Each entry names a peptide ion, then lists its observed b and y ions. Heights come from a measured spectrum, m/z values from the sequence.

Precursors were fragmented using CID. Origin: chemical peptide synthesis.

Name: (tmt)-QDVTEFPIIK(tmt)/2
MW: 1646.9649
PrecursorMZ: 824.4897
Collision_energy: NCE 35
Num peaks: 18
376.28 39 y1+
473.26 24 b2+
488.31 1 y6++
489.36 27 y2+
572.32 23 b3+
602.44 6 y3+
673.37 18 b4+
699.50 100 y4+
802.41 76 b5+
846.57 45 y5+
949.48 65 b6+
975.61 14 y6+
1046.54 5 b7+
1076.66 34 y7+
1159.62 20 b8+
1175.72 7 y8+
1272.70 19 b9+
1290.75 7 y9+

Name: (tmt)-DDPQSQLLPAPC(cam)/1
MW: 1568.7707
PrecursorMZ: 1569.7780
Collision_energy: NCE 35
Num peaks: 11
460.22 16 b2+
557.28 1 y5+
685.34 7 b4+
772.37 6 b5+
900.43 41 b6+
1013.51 80 y9+
1110.56 12 y10+
1126.59 100 b8+
1223.65 8 b9+
1294.68 50 b10+
1391.74 2 b11+

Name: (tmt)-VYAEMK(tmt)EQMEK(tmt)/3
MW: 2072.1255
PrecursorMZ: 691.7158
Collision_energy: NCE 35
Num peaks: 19
329.24 17 b1+
376.28 18 y1+
492.30 13 b2+
505.32 11 y2+
563.34 13 b3+
590.84 23 b6++
625.86 11 y6++
636.36 15 y3+
655.36 39 b7++
719.39 26 b8++
755.90 13 y8++
764.42 17 y4+
784.91 17 b9++
791.42 25 y9++
823.42 5 b5+
849.44 27 b10++
872.95 100 y10++
893.46 12 y5+
1309.72 1 b7+

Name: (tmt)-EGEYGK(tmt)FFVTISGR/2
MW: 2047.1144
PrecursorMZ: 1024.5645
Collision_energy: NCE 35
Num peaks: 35
319.17 4 y3+
359.21 8 b1+
416.23 4 b2+
432.26 4 y4+
533.30 14 y5+
545.28 26 b3+
632.37 9 y6+
635.35 8 b7++
642.39 2 y9++
670.90 7 y10++
708.34 26 b4+
752.43 41 y11++
758.42 30 b9++
765.36 6 b5+
779.44 16 y7+
808.94 26 b10++
816.95 4 y12++
845.46 100 y13++
865.48 15 b11++
909.00 21 b12++
926.51 25 y8+
937.51 24 b13++
1122.62 16 b6+
1269.69 12 b7+
1283.77 6 y9+
1340.79 23 y10+
1416.76 14 b8+
1503.85 20 y11+
1515.82 16 b9+
1616.87 5 b10+
1632.89 2 y12+
1689.92 18 y13+
1729.96 3 b11+
1816.99 2 b12+
1874.01 12 b13+

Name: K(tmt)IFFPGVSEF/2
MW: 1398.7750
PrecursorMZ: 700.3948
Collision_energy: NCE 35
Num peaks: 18
295.13 1 y2+
382.16 7 y3+
431.77 2 b5++
460.28 2 b6++
471.35 8 b2+
481.23 1 y4+
509.82 35 b7++
553.33 9 b8++
617.86 77 b9++
618.42 93 b3+
635.30 91 y6+
765.49 100 b4+
782.37 22 y7+
862.54 2 b5+
919.56 2 b6+
929.44 4 y8+
1018.63 33 b7+
1105.66 7 b8+

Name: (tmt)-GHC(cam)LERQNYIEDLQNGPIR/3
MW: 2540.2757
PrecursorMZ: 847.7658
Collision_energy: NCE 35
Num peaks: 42
287.19 2 b1+
349.19 1 b4++
385.26 1 y3+
413.71 3 b5++
424.25 4 b2+
442.28 4 y4+
491.76 8 b6++
555.79 1 b7++
556.32 5 y5+
577.81 2 y10++
584.28 5 b3+
612.81 11 b8++
659.34 2 y11++
684.38 6 y6+
694.34 16 b9++
697.37 5 b4+
716.36 2 y12++
750.88 11 b10++
780.39 7 y13++
797.46 74 y7+
815.40 25 b11++
826.41 27 b5+
858.44 8 y14++
872.92 100 b12++
912.49 15 y8+
922.97 1 y15++
929.46 7 b13++
979.51 5 y16++
982.51 1 b6+
993.49 10 b14++
1041.53 14 y9+
1050.51 12 b15++
1059.52 5 y17++
1079.02 4 b16++
1128.05 8 y18++
1154.62 7 y10+
1184.09 10 b18++
1224.61 1 b8+
1317.68 3 y11+
1431.72 1 y12+
1500.76 1 b10+
1559.78 2 y13+

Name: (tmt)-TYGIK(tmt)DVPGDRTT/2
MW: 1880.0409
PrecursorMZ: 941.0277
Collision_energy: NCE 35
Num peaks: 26
331.22 1 b1+
377.21 15 y3+
494.28 2 b2+
549.26 1 y5+
551.30 3 b3+
568.84 6 b6++
618.37 2 b7++
646.32 17 y6+
664.39 3 b4+
665.88 2 y10++
694.39 3 y11++
695.41 1 b9++
745.38 81 y7+
752.92 6 b10++
775.92 2 y12++
830.97 7 b11++
860.41 4 y8+
881.50 8 b12++
1021.64 6 b5+
1136.67 100 b6+
1217.67 3 y9+
1235.74 17 b7+
1332.79 1 b8+
1387.77 3 y11+
1504.84 17 b10+
1550.84 2 y12+

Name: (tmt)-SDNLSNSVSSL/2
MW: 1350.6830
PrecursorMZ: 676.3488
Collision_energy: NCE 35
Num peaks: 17
219.13 7 y2+
306.17 31 y3+
405.23 4 y4+
432.23 1 b2+
492.27 8 y5+
546.27 4 b3+
606.31 7 y6+
659.36 24 b4+
693.34 9 y7+
746.39 9 b5+
806.43 3 y8+
860.43 15 b6+
920.47 8 y9+
947.46 15 b7+
1035.50 3 y10+
1046.53 100 b8+
1133.56 19 b9+

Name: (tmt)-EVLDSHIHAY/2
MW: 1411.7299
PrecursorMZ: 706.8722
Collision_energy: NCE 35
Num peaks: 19
359.21 6 b1+
390.18 23 y3+
421.69 1 y7++
455.75 19 b6++
458.28 3 b2+
503.26 20 y4+
512.29 14 b7++
527.77 1 y9++
571.37 2 b3+
580.82 100 b8++
616.34 97 b9++
640.32 2 y5+
686.39 53 b4+
727.35 18 y6+
773.42 6 b5+
842.38 1 y7+
910.48 26 b6+
1023.57 55 b7+
1054.53 1 y9+

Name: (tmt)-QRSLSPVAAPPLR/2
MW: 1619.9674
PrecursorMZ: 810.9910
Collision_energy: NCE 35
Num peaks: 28
358.23 10 b1+
385.26 3 y3+
449.77 2 b6++
482.31 34 y4+
499.30 10 b7++
514.33 12 b2+
534.82 21 b8++
553.35 10 y5+
554.33 2 y11++
570.34 21 b9++
601.36 3 b3+
618.87 21 b10++
624.38 7 y6+
632.38 14 y12++
667.39 10 b11++
714.45 12 b4+
723.45 22 y7+
801.48 53 b5+
820.50 16 y8+
907.54 16 y9+
997.60 9 b7+
1020.62 21 y10+
1068.64 26 b8+
1107.65 50 y11+
1139.67 100 b9+
1236.73 2 b10+
1263.75 3 y12+
1446.86 29 b12+

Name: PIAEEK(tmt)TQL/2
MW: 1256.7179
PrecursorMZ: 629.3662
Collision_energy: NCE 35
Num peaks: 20
211.14 14 b2+
260.16 4 y2+
282.18 16 b3+
361.21 9 y3+
411.22 18 b4+
424.26 1 y5++
449.27 29 b6++
488.78 3 y6++
499.79 24 b7++
524.30 10 y7++
540.27 16 b5+
563.82 100 b8++
580.84 7 y8++
718.47 31 y4+
847.51 33 y5+
897.52 39 b6+
976.55 30 y6+
998.57 24 b7+
1047.59 68 y7+
1160.67 3 y8+

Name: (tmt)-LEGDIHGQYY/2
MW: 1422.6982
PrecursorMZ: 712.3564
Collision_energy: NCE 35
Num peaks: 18
345.14 7 y2+
447.75 12 b6++
472.30 3 b2+
473.20 2 y3+
476.71 12 y8++
530.22 3 y4+
540.29 59 b8++
541.23 40 y9++
621.82 100 b9++
644.35 47 b4+
667.28 7 y5+
757.43 18 b5+
780.37 19 y6+
894.49 24 b6+
895.39 12 y7+
951.51 7 b7+
952.42 5 y8+
1079.57 1 b8+

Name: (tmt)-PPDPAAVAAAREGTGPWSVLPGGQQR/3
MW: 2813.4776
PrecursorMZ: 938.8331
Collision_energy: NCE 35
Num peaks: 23
539.30 22 b3+
612.83 1 y11++
623.86 2 b11++
642.33 4 y6+
688.38 2 b12++
755.42 2 y7+
767.41 1 b14++
778.43 1 b6+
862.95 2 y16++
877.50 2 b7+
898.46 1 y17++
969.50 1 y19++
1019.57 1 b9+
1030.54 3 b19++
1087.08 4 b20++
1090.61 1 b10+
1138.60 100 y23++
1192.63 1 b23++
1224.65 1 y11+
1244.64 7 y25++
1281.67 1 y12+
1320.69 4 b25++
1439.74 2 y14+

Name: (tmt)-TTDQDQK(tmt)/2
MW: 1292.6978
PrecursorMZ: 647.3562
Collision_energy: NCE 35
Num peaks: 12
331.22 7 b1+
376.28 9 y1+
432.27 4 b2+
504.33 89 y2+
547.29 73 b3+
619.36 7 y3+
675.35 5 b4+
747.42 53 y4+
790.38 100 b5+
862.45 6 y5+
918.44 6 b6+
963.49 11 y6+